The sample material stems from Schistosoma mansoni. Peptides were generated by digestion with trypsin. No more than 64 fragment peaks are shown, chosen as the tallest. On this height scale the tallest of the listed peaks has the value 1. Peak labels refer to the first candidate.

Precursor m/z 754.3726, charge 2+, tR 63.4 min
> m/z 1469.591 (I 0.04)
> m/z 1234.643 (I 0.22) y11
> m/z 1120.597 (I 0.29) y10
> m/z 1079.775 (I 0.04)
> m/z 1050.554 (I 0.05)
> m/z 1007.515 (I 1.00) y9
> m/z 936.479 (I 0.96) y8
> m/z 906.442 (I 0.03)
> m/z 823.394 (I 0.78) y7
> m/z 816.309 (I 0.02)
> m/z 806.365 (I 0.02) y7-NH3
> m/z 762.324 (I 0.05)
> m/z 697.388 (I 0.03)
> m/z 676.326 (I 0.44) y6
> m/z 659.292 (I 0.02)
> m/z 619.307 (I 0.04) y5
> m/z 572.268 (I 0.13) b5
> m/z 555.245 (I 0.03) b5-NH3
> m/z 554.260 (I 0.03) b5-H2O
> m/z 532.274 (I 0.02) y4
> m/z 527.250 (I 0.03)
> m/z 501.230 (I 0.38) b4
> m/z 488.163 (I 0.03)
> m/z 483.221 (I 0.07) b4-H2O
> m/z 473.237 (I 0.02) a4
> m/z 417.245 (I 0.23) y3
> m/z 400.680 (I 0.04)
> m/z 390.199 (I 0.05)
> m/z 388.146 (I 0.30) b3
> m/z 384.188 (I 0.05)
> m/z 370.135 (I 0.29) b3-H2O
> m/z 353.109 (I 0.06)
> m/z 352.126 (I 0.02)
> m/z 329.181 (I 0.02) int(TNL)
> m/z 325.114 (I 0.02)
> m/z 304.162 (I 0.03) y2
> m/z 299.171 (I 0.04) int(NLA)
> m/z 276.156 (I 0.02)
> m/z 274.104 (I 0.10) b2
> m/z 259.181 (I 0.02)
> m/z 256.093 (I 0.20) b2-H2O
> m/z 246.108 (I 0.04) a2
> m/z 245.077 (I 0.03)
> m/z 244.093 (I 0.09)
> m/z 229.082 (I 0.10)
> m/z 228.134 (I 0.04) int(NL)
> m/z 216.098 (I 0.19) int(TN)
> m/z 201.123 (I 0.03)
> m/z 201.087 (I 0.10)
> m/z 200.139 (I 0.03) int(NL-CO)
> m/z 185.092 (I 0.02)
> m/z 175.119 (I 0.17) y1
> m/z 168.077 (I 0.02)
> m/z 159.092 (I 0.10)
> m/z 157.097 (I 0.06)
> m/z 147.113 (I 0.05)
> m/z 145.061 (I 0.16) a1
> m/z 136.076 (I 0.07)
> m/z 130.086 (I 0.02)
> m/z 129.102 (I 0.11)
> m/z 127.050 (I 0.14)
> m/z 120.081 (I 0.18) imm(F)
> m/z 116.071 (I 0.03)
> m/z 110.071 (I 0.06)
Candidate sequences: {"(cam)-DTNLALFGSDIER": "65%"}
Neutral mass: 1506.731 Da